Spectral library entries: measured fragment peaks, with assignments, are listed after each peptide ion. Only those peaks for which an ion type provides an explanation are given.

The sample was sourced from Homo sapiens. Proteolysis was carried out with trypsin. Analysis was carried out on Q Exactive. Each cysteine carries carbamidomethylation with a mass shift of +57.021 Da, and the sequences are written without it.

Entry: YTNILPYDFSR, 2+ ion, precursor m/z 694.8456
175.119 3 y1+
200.139 6 internal NI-CO
216.098 5 internal TN
228.134 5 internal NI
237.123 4 a2+
247.107 4 b2-H2O+
265.118 5 b2+
329.182 4 internal TNI
361.149 10 b3-H2O+
376.149 2 internal PYD
379.160 15 b3+
392.683 1 y6++
409.219 9 y3+
464.249 10 a4+
492.246 8 b4+
767.336 2 y6-NH3+
784.361 100 y6+
897.445 49 y7+
1010.531 10 y8+
1124.576 16 y9+
Estimated probability: 99%

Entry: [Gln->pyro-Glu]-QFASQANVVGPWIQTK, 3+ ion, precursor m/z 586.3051
147.112 12 y1+
159.092 10 Imm-W
186.087 14 internal AN
216.098 11 internal SQ
231.113 23 a2+
330.144 17 b3+
358.208 16 y3-H2O+
489.303 22 y4+
545.231 11 b5+
616.271 17 b6+
675.389 10 y5+
772.436 100 y6+
928.524 44 y8+
Estimated probability: 99%

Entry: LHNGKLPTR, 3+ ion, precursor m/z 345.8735
175.118 44 y1+
187.113 13 y3++
251.149 24 b2+
355.206 5 y3-H2O+
373.218 100 y3+
413.249 6 internal NGKL
453.252 6 y8-NH3++
461.762 12 y8++
486.303 16 y4+
532.295 6 b5-H2O+
550.310 34 b5+
Estimated probability: 99%

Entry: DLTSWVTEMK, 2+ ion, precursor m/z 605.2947
147.113 10 y1+
159.092 11 Imm-W
201.123 100 a2+
229.118 42 b2+
274.119 7 internal SW
278.153 23 y2+
312.155 11 b3-H2O+
330.167 7 b3+
357.156 4 internal TSW-H2O
375.166 4 internal TSW
407.197 4 y3+
508.243 35 y4+
585.267 3 b5-H2O+
607.310 32 y5+
793.392 38 y6+
880.425 70 y7+
981.471 63 y8+
Estimated probability: 99%